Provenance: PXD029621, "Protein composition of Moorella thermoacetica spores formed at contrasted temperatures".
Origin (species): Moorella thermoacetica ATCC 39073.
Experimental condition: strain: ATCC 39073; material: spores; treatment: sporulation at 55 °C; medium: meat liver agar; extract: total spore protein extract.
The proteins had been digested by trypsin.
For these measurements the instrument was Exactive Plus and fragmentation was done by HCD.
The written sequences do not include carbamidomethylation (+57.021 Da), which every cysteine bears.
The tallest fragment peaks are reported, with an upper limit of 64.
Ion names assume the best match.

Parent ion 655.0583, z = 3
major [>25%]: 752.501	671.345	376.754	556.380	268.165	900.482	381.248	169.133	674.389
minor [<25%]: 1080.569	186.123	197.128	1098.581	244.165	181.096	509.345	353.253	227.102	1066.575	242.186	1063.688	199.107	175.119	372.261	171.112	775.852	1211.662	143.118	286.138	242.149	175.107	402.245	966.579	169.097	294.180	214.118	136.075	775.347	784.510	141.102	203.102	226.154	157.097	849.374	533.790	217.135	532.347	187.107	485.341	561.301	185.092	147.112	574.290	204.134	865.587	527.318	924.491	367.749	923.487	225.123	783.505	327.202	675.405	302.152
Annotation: 141.10: b3-H2O 2+; 143.12: int. GI-CO; 147.11: y1; 169.13: int. PV-CO; 171.11: int. GI; 181.10: int. PT-H2O; 186.12: int. KG; 197.13: int. PV; 199.11: int. PT; 226.15: y2-H2O; 227.10: int. PE; 242.19: b2; 244.17: y2; 268.17: int. PVA; 286.14: int. GID; 372.26: y3; 376.75: y7 2+; 381.25: int. LPVA; 485.34: y4; 509.35: int. PVAIK; 527.32: b5; 532.35: y10 2+; 556.38: y5; 674.39: b6; 752.50: y7; 865.59: y8; 900.48: b8; 1063.69: y10; 1080.57: b10-H2O; 1098.58: b10; 1211.66: b11
Call: LKGIDFPEPTLPVAIKPK - 99%
Modifications: none; Elemental formula: C94H155N21O24; Explained intensity: 66%; Bond coverage: 11 of 17; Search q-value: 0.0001; Neutral mass: 1962.153 Da; Order taken from the database: L1-K2, G3-D5, P7-E8, P9-T10, P12-V13